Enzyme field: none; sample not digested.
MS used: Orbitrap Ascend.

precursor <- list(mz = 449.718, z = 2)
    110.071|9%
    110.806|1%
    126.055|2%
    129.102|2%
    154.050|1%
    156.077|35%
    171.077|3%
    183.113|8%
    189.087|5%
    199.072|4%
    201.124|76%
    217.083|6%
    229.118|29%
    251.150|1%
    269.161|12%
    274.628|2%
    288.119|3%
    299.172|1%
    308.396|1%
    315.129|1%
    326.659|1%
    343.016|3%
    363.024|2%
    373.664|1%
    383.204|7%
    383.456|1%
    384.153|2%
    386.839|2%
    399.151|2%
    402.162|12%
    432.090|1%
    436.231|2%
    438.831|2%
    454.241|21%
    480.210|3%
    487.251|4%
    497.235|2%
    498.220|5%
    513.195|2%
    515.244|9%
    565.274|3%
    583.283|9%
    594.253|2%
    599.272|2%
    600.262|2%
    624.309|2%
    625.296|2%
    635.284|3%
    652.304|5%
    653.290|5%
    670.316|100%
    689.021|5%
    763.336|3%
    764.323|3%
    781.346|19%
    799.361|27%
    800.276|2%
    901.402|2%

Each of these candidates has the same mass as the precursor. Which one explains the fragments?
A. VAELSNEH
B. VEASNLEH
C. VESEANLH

C, that is, VESEANLH.

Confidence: almost certain
Labelled peaks: Imm-H at 110.07; y1 at 156.08; internal ES-CO at 189.09; internal ES-H2O at 199.07; a2 at 201.12; internal ES at 217.08; b2 at 229.12; y2-H2O at 251.15; y2 at 269.16; internal SEA at 288.12; internal ANL at 299.17; internal EAN at 315.13; y6-H2O^2 at 326.66; y3 at 383.20; internal SEAN at 402.16; y4-H2O at 436.23; y4 at 454.24; b5-H2O at 498.22; y5-H2O at 565.27; y5 at 583.28; y6-H2O at 652.30; y6-NH3 at 653.29; y6 at 670.32; y7-H2O at 781.35; y7 at 799.36